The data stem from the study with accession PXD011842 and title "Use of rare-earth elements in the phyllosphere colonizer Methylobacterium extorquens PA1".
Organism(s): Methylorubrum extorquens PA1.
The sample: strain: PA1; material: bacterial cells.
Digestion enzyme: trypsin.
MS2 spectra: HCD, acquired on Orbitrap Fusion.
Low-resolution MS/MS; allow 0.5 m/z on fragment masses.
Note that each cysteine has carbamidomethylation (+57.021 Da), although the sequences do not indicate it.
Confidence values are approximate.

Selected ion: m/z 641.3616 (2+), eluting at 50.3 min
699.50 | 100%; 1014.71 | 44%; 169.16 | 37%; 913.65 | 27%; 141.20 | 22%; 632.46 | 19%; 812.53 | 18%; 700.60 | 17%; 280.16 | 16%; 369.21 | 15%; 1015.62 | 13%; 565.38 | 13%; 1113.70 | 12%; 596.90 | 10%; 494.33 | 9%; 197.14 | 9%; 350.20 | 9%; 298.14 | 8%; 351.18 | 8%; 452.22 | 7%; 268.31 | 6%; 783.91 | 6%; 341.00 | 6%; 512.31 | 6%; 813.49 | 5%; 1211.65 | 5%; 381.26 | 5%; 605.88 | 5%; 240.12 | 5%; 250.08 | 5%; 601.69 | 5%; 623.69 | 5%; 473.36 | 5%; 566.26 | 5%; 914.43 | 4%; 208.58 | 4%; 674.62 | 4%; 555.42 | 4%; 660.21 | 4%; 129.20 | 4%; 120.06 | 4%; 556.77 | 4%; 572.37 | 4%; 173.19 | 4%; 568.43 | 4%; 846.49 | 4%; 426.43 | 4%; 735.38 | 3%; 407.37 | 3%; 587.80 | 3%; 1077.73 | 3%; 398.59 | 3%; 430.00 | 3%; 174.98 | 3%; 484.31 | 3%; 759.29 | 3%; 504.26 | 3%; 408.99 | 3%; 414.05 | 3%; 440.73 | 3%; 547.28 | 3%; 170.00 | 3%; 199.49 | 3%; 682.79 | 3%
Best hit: APVTTLPENLAR
Reliability: confident
Mods: none
Chemical formula: C56H96N16O18
Precursor mass error: -0.2 ppm
Backbone bonds with an ion: 7 of 11
Order not shown by the fragments: P7-E8, N9-R12
Annotation: [(699.50, "y6"), (1014.71, "y9"), (169.16, "b2"), (913.65, "y8"), (141.20, "a2"), (632.46, "prec-H2O²⁺"), (812.53, "y7"), (700.60, "y6 13C"), (369.21, "b4"), (1015.62, "y9 13C"), (565.38, "b6-H2O"), (1113.70, "y10"), (596.90, "y11-H2O²⁺"), (350.20, "y6²⁺"), (268.31, "b3"), (813.49, "y7 13C"), (605.88, "y11²⁺"), (473.36, "y4"), (566.26, "b6-H2O 13C"), (555.42, "a6")]